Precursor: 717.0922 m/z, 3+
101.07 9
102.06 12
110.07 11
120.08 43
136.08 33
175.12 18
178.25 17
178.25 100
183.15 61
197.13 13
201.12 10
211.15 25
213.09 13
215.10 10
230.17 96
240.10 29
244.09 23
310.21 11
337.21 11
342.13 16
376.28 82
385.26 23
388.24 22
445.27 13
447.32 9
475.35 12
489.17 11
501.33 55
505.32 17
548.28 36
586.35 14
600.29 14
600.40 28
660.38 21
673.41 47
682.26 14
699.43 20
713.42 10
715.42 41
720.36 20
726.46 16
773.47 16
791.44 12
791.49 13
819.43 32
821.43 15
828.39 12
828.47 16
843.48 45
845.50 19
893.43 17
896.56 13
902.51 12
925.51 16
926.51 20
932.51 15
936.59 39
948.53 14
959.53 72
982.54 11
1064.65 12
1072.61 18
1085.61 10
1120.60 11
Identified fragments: 175.12 -> y1; 385.26 -> y3; 726.46 -> y6; 936.59 -> y8; 1064.65 -> y9; 388.24 -> b2; 501.33 -> b3; 600.40 -> b4; 715.42 -> b5; 843.48 -> b6; 1085.61 -> b8; 101.07 -> immonium Q; 102.06 -> immonium E; 230.17 -> whole tag
ID: (+229.16)-SALVDQLEQPIVLEPLR
How sure: 0.99
Alternatives: -
Modified residues: a TMT 6/10/11-plex tag on the N-terminus
Calculated mass: 2148.2357 Da
Precursor error: +8.9 ppm
Intensity explained: 27%
Bonds covered: 10 of 16
Protein match: succinate dehydrogenase (Dhaf_0745, B8FW23)
Location: 85-101
Organism: Desulfitobacterium hafniense

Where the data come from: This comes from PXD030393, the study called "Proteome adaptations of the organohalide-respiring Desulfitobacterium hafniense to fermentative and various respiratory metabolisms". The sample was obtained from Desulfitobacterium hafniense DCB-2. The sample: strain: DCB-2; material: cells; extract: OFF-Gel peptide fraction; fraction: 01. Proteolytic enzyme: trypsin. Instrument = Orbitrap Fusion Lumos; fragmentation = HCD.